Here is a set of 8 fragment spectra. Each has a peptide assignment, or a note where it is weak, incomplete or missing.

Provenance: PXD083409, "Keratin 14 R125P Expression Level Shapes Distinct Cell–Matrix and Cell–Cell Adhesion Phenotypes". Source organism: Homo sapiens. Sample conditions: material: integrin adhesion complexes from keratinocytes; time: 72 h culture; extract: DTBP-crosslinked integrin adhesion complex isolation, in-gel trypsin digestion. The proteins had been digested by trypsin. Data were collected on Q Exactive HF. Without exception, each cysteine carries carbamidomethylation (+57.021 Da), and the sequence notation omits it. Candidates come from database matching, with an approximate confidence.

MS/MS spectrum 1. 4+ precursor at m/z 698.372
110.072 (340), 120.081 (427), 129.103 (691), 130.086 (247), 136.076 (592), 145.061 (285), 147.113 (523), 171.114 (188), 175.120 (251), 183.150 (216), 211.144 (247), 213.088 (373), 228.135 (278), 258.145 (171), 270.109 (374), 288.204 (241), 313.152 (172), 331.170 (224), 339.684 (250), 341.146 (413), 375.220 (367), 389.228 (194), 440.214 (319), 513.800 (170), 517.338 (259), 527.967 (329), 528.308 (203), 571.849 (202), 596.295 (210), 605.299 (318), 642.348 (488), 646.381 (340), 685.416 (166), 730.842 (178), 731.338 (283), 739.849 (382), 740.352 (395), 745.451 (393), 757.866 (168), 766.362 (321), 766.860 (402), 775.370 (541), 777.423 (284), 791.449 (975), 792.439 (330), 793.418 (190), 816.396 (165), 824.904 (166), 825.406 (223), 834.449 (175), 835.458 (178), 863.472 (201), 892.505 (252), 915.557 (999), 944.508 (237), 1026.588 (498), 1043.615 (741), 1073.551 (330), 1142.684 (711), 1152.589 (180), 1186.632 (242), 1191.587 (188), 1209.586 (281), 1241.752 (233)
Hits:
1. (ac)-KALHEGVGSGSGSPDGAVVQGLVEKLEK (strong)
Peak annotations: 110.07 -> imm H, 129.10 -> y1-H2O, 130.09 -> y1-NH3, 145.06 -> int. GS, 147.11 -> y1, 171.11 -> b1, 213.09 -> int. PD, 228.14 -> int. VQ, 258.15 -> y2-H2O, 270.11 -> int. PDG, 331.17 -> b6-NH3++, 339.68 -> b6++, 341.15 -> int. PDGA, 440.21 -> int. PDGAV, 513.80 -> y9-NH3++, 517.34 -> y4, 527.97 -> y15+++, 571.85 -> y10++, 596.30 -> b13-H2O++, 605.30 -> b13++, 646.38 -> y5, 685.42 -> y13++, 730.84 -> b16-H2O++, 731.34 -> b16-NH3++, 739.85 -> b16++, 740.35 -> b16++ 13C, 745.45 -> y6, 766.36 -> b17-H2O++, 766.86 -> b17-NH3++, 775.37 -> b17++, 777.42 -> b7, 791.45 -> y15++, 816.40 -> b18-NH3++, 824.90 -> b18++, 825.41 -> b18++ 13C, 834.45 -> b8, 835.46 -> b8 13C, 863.47 -> y17++, 915.56 -> y8, 1026.59 -> y9-NH3, 1043.62 -> y9, 1142.68 -> y10, 1191.59 -> b13-H2O, 1209.59 -> b13, 1241.75 -> y11

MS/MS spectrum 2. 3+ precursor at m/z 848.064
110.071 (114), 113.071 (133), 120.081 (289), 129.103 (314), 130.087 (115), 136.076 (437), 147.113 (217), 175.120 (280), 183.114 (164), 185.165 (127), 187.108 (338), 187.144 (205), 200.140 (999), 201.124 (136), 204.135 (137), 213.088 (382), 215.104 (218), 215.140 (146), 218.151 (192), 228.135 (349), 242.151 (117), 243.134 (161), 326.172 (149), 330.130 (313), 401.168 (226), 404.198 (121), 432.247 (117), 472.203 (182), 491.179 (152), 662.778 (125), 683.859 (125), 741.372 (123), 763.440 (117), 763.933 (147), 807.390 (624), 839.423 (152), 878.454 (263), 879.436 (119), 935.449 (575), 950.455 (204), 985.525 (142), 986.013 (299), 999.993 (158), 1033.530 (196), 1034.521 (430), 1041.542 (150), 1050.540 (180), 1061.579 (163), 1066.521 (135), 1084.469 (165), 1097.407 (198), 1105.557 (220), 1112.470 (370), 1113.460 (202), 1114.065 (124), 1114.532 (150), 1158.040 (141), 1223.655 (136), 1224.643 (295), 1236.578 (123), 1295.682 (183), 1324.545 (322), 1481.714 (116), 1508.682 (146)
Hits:
1. NIGDINQDGYPDIAVGAPYDDLGK with a sodium ion in place of a proton (+21.982 Da) (unlocalised) (weak)
Peak annotations: 129.10 -> y1-H2O, 130.09 -> y1-NH3, 136.08 -> imm Y, 147.11 -> y1, 187.11 -> y2-NH3, 200.14 -> a2, 204.14 -> y2, 228.14 -> b2, 326.17 -> int. PDI, 401.17 -> int. DDLG, 404.20 -> y7++, 432.25 -> y4, 491.18 -> int. PYDD, 807.39 -> y7, 935.45 -> y9, 1034.52 -> y10, 1084.47 -> a10, 1105.56 -> y11, 1112.47 -> b10, 1324.55 -> b12

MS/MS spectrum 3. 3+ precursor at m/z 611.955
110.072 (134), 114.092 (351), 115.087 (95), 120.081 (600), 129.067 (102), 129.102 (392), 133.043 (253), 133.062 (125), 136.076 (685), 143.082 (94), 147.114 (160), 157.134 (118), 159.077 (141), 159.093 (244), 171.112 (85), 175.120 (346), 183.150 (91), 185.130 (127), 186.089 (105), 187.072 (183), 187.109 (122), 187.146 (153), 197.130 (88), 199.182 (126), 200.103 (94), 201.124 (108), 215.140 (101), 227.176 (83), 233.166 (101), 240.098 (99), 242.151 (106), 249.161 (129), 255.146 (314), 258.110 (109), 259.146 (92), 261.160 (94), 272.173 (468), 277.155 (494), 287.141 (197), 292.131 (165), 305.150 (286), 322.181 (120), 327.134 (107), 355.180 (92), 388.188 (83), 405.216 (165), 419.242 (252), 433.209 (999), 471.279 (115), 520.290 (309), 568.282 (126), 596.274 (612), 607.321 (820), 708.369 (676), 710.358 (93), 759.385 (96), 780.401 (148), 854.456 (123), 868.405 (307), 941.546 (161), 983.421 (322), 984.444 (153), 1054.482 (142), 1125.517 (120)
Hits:
1. (ac)-VYQYLAADCTSTFPR (strong)
Peak annotations: 114.09 -> a1, 115.09 -> int. AA-CO, 120.08 -> imm F, 133.04 -> imm C(cam), 136.08 -> imm Y, 143.08 -> int. AA, 157.13 -> int. LA-CO, 159.08 -> int. AD-CO, 175.12 -> y1, 185.13 -> int. LA, 187.07 -> int. AD, 255.15 -> y2-NH3, 258.11 -> int. AAD, 272.17 -> y2, 277.16 -> a2, 287.14 -> b2-H2O, 292.13 -> int. YQ, 305.15 -> b2, 405.22 -> a3, 419.24 -> y3, 433.21 -> b3, 520.29 -> y4, 568.28 -> a4, 596.27 -> b4, 607.32 -> y5, 708.37 -> y6, 780.40 -> b6, 868.41 -> y7, 983.42 -> y8, 1054.48 -> y9, 1125.52 -> y10

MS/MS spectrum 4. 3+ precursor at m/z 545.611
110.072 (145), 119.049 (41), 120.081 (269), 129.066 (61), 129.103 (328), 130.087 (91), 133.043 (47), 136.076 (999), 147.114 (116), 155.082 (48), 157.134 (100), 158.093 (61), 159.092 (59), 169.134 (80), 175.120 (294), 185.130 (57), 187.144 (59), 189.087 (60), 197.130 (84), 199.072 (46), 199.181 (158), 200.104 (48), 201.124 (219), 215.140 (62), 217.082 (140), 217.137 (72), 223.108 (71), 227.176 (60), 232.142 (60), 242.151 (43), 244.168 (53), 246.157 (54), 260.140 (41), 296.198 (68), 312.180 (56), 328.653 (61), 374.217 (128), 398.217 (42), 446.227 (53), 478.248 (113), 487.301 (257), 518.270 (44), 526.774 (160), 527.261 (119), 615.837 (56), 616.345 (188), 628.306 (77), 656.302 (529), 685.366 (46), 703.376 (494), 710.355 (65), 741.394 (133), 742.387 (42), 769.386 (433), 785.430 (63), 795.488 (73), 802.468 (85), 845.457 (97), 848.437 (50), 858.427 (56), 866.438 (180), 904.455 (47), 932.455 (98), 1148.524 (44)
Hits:
1. (ac)-ARQEELYSELQAR (moderate)
Peak annotations: 136.08 -> imm Y, 158.09 -> y1-NH3, 175.12 -> y1, 189.09 -> int. SE-CO, 199.07 -> int. SE-H2O, 200.10 -> int. QA, 217.08 -> int. SE, 242.15 -> int. LQ, 246.16 -> y2, 328.65 -> b5++, 374.22 -> y3, 398.22 -> b3, 487.30 -> y4, 527.26 -> b4, 616.35 -> y5, 628.31 -> a5, 656.30 -> b5, 685.37 -> y6-H2O, 703.38 -> y6, 741.39 -> a6, 769.39 -> b6, 848.44 -> y7-H2O, 866.44 -> y7, 904.46 -> a7, 932.46 -> b7, 1148.52 -> b9

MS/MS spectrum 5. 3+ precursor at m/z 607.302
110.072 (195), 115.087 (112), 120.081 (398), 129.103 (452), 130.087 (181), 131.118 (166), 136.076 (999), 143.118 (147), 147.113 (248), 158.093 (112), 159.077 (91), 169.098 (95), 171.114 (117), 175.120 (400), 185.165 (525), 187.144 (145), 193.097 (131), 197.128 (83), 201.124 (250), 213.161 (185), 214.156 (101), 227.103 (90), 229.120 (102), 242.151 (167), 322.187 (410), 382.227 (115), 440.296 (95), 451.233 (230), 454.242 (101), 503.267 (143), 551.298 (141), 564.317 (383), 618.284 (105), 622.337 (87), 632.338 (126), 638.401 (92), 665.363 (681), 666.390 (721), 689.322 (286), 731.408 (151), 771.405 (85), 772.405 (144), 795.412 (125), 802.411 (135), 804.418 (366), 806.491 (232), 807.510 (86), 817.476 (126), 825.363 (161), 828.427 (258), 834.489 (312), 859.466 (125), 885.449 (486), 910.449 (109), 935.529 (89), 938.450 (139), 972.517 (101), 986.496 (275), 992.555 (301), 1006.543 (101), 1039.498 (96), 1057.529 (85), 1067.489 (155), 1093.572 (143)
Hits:
1. KQCANLETAIADAEQR picked at isotope +2 (strong)
Peak annotations: 120.08 -> b2-H2O++, 158.09 -> y1-NH3, 175.12 -> y1, 503.27 -> y4, 618.28 -> y5, 689.32 -> y6, 802.41 -> y7

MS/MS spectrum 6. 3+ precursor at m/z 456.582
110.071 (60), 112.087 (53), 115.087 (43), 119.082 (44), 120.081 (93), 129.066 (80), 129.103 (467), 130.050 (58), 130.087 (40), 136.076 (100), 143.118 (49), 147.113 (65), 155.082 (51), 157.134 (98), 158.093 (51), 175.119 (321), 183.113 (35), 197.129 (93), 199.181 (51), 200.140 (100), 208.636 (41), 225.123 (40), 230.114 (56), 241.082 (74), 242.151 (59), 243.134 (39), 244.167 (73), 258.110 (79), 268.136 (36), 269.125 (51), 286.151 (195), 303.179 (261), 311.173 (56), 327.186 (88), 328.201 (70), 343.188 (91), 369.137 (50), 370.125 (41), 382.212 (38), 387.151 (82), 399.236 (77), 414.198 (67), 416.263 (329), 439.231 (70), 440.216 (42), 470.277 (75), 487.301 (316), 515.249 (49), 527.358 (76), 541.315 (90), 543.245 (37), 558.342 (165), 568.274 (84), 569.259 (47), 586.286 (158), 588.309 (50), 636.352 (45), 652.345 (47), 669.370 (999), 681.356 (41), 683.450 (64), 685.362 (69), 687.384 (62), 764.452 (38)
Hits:
1. AKQEELE(-h2o)AALQR (moderate)
2. AKQE(-h2o)ELEAALQR (very weak)
3. KAQEELE(-h2o)AALQR (very weak)
Peak annotations (best match): 112.09 -> imm R-NH3, 158.09 -> y1-NH3, 175.12 -> y1, 183.11 -> b2-NH3, 197.13 -> int. LE(-h2o)-CO, 200.14 -> b2, 208.64 -> y3++, 225.12 -> int. LE(-h2o), 230.11 -> int. QE-CO, 242.15 -> int. LQ, 243.13 -> int. EL, 258.11 -> int. QE, 286.15 -> y2-NH3, 303.18 -> y2, 311.17 -> b3-NH3, 328.20 -> b3, 387.15 -> int. QEE, 399.24 -> y3-NH3, 416.26 -> y3, 439.23 -> b4-H2O, 440.22 -> b4-NH3, 470.28 -> y4-NH3, 487.30 -> y4, 515.25 -> int. KQEE, 541.32 -> y5-NH3, 558.34 -> y5, 568.27 -> b5-H2O, 569.26 -> b5-NH3, 586.29 -> b5, 588.31 -> b11-H2O++, 652.35 -> y6-NH3, 669.37 -> y6, 681.36 -> b6-H2O

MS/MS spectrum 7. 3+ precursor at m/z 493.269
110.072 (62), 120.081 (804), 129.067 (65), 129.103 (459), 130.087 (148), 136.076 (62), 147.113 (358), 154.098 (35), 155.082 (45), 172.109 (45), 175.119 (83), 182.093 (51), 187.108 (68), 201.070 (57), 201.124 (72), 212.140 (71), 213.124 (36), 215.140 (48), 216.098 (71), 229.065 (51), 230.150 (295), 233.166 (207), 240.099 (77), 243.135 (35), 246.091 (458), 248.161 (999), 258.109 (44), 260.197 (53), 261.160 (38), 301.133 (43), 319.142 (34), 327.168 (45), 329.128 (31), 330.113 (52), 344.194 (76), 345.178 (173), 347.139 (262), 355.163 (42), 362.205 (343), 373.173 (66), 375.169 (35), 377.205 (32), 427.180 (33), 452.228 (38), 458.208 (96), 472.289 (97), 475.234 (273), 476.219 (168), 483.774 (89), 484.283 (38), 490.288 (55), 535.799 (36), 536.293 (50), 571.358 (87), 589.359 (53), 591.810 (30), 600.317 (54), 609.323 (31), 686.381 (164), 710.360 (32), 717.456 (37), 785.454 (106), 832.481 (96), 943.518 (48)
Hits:
1. FLEQQN(deam)KVLETK (very strong)
Peak annotations: 120.08 -> imm F, 129.10 -> y1-H2O, 130.09 -> y1-NH3, 147.11 -> y1, 215.14 -> int. LE-CO, 230.15 -> y2-H2O, 233.17 -> a2, 240.10 -> int. EQ-H2O, 243.14 -> int. LE, 248.16 -> y2, 258.11 -> int. EQ, 261.16 -> b2, 362.21 -> a3, 377.21 -> y3, 490.29 -> y4, 535.80 -> y9-H2O++, 536.29 -> y9-NH3++, 589.36 -> y5, 600.32 -> y10-H2O++, 609.32 -> y10++, 717.46 -> y6, 832.48 -> y7, 943.52 -> y8-NH3

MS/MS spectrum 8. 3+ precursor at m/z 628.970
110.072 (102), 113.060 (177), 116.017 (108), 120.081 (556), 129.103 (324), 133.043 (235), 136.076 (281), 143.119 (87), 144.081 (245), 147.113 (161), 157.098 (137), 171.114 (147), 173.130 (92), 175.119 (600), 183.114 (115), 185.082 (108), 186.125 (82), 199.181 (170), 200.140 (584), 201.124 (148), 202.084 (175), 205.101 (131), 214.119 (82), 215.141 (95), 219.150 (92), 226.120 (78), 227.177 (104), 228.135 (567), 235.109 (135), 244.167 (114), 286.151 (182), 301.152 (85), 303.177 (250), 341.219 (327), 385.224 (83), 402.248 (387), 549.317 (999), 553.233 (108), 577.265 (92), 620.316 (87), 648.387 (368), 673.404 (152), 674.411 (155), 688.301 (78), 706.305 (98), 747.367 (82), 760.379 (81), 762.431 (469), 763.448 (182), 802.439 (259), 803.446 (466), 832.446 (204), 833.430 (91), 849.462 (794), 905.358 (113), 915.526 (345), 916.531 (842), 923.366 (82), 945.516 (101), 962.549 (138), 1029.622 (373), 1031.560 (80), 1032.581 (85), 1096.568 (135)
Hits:
1. LGGSN(deam)FEGCISNVFVQR (strong)
Peak annotations: 120.08 -> imm F, 133.04 -> imm C(cam), 143.12 -> a2, 171.11 -> b2, 173.13 -> int. IS-CO, 175.12 -> y1, 183.11 -> int. IS-H2O, 186.13 -> int. NV-CO, 200.14 -> a3, 201.12 -> int. IS, 202.08 -> int. SN, 214.12 -> int. NV, 228.14 -> b3, 286.15 -> y2-NH3, 301.15 -> int. SNV, 303.18 -> y2, 385.22 -> y3-NH3, 402.25 -> y3, 549.32 -> y4, 577.27 -> b6, 648.39 -> y5, 688.30 -> b7-H2O, 706.31 -> b7, 762.43 -> y6, 832.45 -> y7-NH3, 849.46 -> y7, 905.36 -> b9-H2O, 923.37 -> b9, 945.52 -> y8-NH3, 962.55 -> y8